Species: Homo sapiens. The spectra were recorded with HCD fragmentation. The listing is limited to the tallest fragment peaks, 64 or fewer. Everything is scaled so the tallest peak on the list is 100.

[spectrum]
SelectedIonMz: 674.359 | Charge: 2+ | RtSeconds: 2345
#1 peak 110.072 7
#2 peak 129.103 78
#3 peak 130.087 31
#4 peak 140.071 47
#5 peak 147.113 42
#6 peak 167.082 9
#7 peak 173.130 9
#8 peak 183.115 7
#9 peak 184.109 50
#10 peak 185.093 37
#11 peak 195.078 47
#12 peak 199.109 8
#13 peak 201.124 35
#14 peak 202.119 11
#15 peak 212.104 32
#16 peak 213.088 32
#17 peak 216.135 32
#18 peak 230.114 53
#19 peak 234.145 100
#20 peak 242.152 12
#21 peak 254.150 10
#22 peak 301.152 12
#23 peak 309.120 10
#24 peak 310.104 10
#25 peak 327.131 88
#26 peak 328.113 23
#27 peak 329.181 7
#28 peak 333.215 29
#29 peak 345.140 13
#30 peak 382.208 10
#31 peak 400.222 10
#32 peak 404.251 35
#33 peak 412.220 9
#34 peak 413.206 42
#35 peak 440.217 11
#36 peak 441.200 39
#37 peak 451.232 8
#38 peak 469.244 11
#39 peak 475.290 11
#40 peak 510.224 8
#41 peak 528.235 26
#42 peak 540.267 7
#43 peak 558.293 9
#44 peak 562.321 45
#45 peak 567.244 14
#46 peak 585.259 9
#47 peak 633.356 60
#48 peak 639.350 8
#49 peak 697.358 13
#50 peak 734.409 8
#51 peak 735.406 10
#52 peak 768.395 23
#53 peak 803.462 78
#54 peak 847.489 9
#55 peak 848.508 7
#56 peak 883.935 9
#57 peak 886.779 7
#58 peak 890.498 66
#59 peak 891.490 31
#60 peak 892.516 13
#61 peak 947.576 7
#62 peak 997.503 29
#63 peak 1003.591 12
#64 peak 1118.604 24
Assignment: QTDLSGLASAAVSK, confident
Theoretical neutral mass: 1346.7042 Da
Bonds covered: 11 of 13
Protein: DNA repair protein XRCC4 (XRCC4, Q13426)
Protein positions: 240-253
Taxon: Homo sapiens
Observed mass: 1346.703 Da
Order not shown by the fragments: Q1-T2, G6-L7
Matched peaks: 129.10: y(1)-H2O, 130.09: y(1)-NH3, 147.11: y(1), 173.13: int LS-CO, 183.12: int LS-H2O, 201.12: int LS, 202.12: a(2), 212.10: b(2)-H2O, 213.09: b(2)-NH3, 216.14: y(2)-H2O, 230.11: b(2), 234.15: y(2), 242.15: int GLA, 301.15: int ASAA, 327.13: b(3)-H2O, 328.11: b(3)-NH3, 329.18: int SGLA, 333.22: y(3), 345.14: b(3), 404.25: y(4), 440.22: b(4)-H2O, 441.20: b(4)-NH3, 475.29: y(5), 528.24: b(5)-NH3, 562.32: y(6), 585.26: b(6)-NH3, 633.36: y(7), 697.36: b(7)-H2O, 768.40: b(8)-H2O, 803.46: y(9), 890.50: y(10), 997.50: b(11)-H2O, 1003.59: y(11), 1118.60: y(12)